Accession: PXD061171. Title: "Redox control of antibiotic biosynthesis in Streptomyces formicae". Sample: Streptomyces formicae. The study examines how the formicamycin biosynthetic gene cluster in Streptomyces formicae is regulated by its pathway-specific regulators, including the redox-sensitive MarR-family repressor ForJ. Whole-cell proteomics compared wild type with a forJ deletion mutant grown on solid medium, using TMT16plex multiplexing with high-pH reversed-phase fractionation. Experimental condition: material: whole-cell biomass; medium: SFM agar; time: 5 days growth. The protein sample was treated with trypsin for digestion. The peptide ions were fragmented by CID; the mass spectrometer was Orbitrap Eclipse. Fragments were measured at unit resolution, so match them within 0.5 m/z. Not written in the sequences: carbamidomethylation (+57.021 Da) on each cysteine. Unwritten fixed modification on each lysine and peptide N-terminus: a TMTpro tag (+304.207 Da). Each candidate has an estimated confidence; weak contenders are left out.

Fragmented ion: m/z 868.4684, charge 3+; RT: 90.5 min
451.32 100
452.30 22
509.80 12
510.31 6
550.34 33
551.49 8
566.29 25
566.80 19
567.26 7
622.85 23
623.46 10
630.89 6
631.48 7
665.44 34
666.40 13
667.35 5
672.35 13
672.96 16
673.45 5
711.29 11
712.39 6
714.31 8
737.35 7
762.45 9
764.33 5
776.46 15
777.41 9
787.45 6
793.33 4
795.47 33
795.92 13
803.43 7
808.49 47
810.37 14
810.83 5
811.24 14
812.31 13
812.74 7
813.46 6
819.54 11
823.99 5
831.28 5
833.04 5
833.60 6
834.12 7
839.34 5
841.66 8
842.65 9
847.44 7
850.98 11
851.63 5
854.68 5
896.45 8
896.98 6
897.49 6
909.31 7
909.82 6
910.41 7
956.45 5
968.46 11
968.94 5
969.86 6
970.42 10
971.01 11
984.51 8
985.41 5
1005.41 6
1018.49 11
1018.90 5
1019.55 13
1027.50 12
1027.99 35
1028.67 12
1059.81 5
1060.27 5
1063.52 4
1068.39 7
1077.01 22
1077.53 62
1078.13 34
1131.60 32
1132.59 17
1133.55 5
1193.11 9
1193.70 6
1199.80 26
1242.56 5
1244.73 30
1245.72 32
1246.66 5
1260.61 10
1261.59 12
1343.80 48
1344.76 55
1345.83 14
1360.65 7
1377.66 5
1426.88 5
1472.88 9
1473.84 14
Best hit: EQTLNQLLVEM(+15.99)DGFDVK
P(correct): 0.99
Formula: C102[13C]14H189N23[15N]4O37S
Monoisotopic mass: 2602.3810 Da
Matched intensity: 46%
Neutral mass: 2602.383 Da
Peaks accounted for: [(451.32, "y1"), (452.30, "y1 isotope"), (509.80, "b6++"), (550.34, "y2"), (551.49, "y2 isotope"), (566.29, "y7++ or b7++"), (622.85, "b8++"), (630.89, "y8++"), (665.44, "y3"), (666.40, "y3 isotope"), (672.35, "b9++"), (776.46, "b4"), (777.41, "b4 isotope"), (795.47, "y4-NH3"), (810.37, "b11++"), (896.45, "b13++"), (971.01, "y14++"), (984.51, "y6"), (985.41, "y6 isotope"), (1018.49, "b6 or b15-H2O++"), (1027.99, "b15++"), (1077.53, "b16++"), (1131.60, "y7 or b7"), (1244.73, "b8"), (1260.61, "y8"), (1343.80, "b9"), (1472.88, "b10")]